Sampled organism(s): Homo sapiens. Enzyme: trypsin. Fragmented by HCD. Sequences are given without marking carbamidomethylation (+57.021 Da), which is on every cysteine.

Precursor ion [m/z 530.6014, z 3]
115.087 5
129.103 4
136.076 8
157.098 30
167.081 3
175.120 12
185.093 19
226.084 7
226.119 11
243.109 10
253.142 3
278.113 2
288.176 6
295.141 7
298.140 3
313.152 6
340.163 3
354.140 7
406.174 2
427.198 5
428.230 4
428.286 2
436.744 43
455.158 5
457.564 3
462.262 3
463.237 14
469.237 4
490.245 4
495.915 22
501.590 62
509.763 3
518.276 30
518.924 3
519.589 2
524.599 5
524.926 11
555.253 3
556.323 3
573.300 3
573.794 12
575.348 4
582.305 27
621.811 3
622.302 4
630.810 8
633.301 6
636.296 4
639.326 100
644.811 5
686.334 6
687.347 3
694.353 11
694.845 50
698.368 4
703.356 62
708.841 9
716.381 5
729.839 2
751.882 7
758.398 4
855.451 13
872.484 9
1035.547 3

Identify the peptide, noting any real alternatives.
- SPQNQYPAELMRR - 99%

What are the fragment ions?
- imm. Y, 136.076
- a2, 157.098
- b2-H2O, 167.081
- y1, 175.120
- b2, 185.093
- int. PQ, 226.119
- int. QN, 243.109
- y4(2+), 288.176
- b3-H2O, 295.141
- int. PAE, 298.140
- b3, 313.152
- int. PQN, 340.163
- int. NQY, 406.174
- b4, 427.198
- y7-NH3(2+), 428.230
- y7(2+), 436.744
- y3, 462.262
- y11(3+), 469.237
- y12(3+), 501.590
- y8-NH3(2+), 509.763
- y8(2+), 518.276
- prec-H2O(3+), 524.599
- prec-NH3(3+), 524.926
- b5, 555.253
- y9-H2O(2+), 573.300
- y9-NH3(2+), 573.794
- y4, 575.348
- y9(2+), 582.305
- y10-NH3(2+), 630.810
- y10(2+), 639.326
- y11-H2O(2+), 694.353
- y11-NH3(2+), 694.845
- int. PAELMR, 698.368
- y11(2+), 703.356
- y12(2+), 751.882
- y6-NH3, 758.398
- y7-NH3, 855.451
- y7, 872.484
- y8, 1035.547